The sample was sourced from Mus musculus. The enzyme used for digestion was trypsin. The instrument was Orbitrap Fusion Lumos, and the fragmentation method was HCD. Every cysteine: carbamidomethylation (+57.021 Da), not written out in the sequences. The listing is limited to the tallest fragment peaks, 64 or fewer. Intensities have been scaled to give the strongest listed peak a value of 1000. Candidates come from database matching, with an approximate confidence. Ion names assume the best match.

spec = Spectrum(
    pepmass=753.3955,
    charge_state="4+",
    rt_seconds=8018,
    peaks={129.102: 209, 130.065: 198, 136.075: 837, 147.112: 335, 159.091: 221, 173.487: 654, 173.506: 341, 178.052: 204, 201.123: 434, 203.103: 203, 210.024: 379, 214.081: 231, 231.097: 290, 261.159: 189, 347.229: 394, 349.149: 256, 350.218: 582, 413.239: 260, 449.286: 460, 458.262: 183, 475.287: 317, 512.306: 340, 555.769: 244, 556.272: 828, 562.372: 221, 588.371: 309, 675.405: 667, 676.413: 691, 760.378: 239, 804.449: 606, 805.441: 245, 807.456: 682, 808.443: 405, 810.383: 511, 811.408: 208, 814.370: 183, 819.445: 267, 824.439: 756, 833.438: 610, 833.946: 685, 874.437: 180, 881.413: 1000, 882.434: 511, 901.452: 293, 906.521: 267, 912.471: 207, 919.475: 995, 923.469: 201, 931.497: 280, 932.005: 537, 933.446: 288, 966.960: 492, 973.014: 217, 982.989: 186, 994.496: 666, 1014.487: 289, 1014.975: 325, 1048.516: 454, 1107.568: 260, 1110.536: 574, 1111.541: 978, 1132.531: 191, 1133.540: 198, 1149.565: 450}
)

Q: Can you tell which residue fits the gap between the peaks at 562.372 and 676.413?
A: Observed difference: 114.041. Matching residue: asparagine (N). Residue mass: 114.043.

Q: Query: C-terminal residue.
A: K (lysine).

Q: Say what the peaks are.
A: y1 +K = 147.112, y3 +SL = 347.229, y4 +Q = 475.287, y5 +L = 588.371, y6 +S = 675.405, y7 +E = 804.449, y8 +D = 919.475, y9 +E = 1048.516, y10 +T = 1149.565, y16 2+ = 923.469, b3 +LVH = 350.218, b4 +V = 449.286, b5 +L = 562.372, b6 +N = 676.413, b7 +M = 807.456, b8 +V = 906.521, b15 2+ = 833.438, b17 2+ +PV = 931.497, y1-H2O = 129.102, y4-NH3 = 458.262, y8-H2O = 901.452, y10-NH3 = 1132.531, b15-H2O 2+ = 824.439, b18-H2O 2+ = 973.014, VT internal = 201.123, TE-CO internal = 203.103, TE internal = 231.097, imm Y = 136.075, b15 2+ iso1 = 833.946, b17 2+ iso1 = 932.005, y10-NH3 iso1 = 1133.540

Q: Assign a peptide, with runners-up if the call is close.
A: LVHVLNMVTGTVHTYPVTEDESLQSLK - 99%

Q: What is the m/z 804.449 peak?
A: Assignment for m/z 804.449: y7, i.e. the last 7 residues (ESLQSLK), charge 1+.

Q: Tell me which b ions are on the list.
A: b3, b4, b5, b6, b7, b8, b15 and b17.

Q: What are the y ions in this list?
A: y1, y3, y4, y5, y6, y7, y8, y9, y10 and y16.